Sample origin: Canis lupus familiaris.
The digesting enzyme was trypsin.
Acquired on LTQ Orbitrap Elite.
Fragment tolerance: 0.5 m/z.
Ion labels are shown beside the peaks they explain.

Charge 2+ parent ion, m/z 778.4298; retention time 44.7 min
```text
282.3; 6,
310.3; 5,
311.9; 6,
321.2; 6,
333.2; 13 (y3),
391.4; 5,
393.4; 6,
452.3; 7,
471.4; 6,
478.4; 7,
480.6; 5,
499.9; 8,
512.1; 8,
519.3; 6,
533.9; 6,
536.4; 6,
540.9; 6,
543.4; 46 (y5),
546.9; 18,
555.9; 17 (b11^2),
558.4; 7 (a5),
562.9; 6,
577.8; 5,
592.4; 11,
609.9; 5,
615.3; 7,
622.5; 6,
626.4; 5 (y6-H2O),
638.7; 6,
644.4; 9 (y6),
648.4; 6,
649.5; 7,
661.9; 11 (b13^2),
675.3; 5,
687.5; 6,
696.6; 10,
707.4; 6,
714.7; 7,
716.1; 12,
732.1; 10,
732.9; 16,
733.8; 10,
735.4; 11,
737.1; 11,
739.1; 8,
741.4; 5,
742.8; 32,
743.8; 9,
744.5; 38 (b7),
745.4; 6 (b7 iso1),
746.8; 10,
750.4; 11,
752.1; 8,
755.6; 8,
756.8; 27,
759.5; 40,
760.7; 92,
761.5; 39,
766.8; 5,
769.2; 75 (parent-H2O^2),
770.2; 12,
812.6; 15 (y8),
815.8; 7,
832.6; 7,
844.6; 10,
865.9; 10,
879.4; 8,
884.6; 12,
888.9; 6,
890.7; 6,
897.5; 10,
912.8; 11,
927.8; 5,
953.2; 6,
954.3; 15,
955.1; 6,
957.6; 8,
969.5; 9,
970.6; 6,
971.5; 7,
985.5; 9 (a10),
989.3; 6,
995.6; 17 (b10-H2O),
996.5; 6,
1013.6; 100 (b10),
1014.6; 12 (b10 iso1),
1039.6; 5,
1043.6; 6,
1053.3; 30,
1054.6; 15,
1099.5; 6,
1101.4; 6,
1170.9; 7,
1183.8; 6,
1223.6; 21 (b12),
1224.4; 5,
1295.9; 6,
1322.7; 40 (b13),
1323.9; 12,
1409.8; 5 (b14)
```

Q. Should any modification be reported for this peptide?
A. None.

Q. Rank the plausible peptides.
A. REQTASAPATPLVSK (high, 99%)

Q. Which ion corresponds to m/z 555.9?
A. m/z 555.9 represents b11^2, namely the first 11 residues (REQTASAPATP), charge 2+.

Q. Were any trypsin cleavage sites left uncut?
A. 1 missed: after R1.

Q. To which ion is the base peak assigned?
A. m/z 1013.6, ion b10, the first 10 residues (REQTASAPAT), charge 1+.

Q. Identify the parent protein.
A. Cordon-bleu ubiquitin-like domain-containing protein (A0A8C0TMM2), residues 472 to 486 (other genes whose proteins hold it: 17).